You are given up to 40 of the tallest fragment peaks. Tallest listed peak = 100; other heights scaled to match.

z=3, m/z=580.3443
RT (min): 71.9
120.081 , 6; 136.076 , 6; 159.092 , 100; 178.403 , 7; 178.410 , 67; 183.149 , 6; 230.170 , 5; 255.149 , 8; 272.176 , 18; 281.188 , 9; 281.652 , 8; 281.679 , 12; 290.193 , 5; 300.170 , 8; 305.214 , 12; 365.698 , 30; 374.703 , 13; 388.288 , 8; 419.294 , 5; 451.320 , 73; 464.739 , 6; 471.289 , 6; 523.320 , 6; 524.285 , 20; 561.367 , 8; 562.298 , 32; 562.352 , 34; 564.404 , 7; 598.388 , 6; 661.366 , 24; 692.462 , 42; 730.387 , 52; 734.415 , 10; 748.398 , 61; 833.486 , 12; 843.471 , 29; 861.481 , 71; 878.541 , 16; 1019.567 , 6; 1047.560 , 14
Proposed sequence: (tmtpro)-PC(cam)VSIWLQK(tmtpro) (firm)
Mods: a TMTpro tag on the N-terminus, carbamidomethylation on C2 and a TMTpro tag on K9; Formula: C68[13C]14H133N15[15N]4O19S; Error: +0.8 ppm; Cleavages seen: 7 of 8; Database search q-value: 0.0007; Residues whose order the peaks leave open: P1-C2
Marked peaks:
| m/z | ion |
|---|---|
| 159.092 | imm(W) |
| 272.176 | internal IW-CO |
| 281.679 | y2-NH3++ |
| 290.193 | y2++ |
| 300.170 | internal IW |
| 305.214 | tag ion |
| 451.320 | y1 |
| 561.367 | y2-H2O |
| 562.298 | b2 |
| 562.352 | y2-NH3 |
| 661.366 | b3 |
| 692.462 | y3 |
| 730.387 | b4-H2O |
| 748.398 | b4 |
| 833.486 | a5 |
| 843.471 | b5-H2O |
| 861.481 | b5 |
| 878.541 | y4 |
| 1019.567 | a6 |
| 1047.560 | b6 |

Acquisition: The sample originates from Homo sapiens. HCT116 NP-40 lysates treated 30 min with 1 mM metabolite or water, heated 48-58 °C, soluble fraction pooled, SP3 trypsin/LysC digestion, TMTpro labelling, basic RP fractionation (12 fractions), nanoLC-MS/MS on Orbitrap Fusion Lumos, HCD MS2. The enzyme used for digestion was trypsin. Instrument: Orbitrap Fusion Lumos (fragmentation by HCD).